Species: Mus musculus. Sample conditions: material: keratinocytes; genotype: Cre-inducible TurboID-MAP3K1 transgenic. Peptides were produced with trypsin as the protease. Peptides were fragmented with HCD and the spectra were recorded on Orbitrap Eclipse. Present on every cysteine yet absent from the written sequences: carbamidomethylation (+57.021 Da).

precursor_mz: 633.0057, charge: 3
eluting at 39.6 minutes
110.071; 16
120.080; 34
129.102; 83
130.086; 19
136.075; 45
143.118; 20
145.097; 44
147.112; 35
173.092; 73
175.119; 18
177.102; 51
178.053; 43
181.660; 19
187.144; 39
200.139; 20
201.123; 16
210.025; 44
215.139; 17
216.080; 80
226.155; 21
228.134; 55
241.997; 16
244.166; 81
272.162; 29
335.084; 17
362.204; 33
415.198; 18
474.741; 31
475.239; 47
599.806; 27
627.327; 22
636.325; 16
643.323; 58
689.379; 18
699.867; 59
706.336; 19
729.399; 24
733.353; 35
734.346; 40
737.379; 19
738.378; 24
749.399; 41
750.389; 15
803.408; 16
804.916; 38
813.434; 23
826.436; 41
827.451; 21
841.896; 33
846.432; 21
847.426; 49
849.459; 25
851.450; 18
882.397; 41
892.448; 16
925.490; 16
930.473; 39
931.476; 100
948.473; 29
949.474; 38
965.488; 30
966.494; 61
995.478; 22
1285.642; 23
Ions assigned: 129.102 is y1-H2O; 244.166 is a3; 173.092 is b2; 699.867 is y13^2; 643.323 is y12^2; 145.097 is a2; 826.436 is y7; 749.399 is y14^2; 804.916 is y15-NH3^2; 147.112 is y1; 362.204 is y3; 272.162 is b3; 599.806 is y11^2; 813.434 is y15^2; 1285.642 is y12; 627.327 is precursor-NH3^3; 130.086 is y1-NH3; 689.379 is y6; 803.408 is b16-NH3^2; 110.071 is immonium H
Putative IDs:
1. TAVQVLSSGEVHDIVSQK (prob. 99%)
Modifications: none; Mass error: +0.0 ppm; Cleavages seen: 10 of 17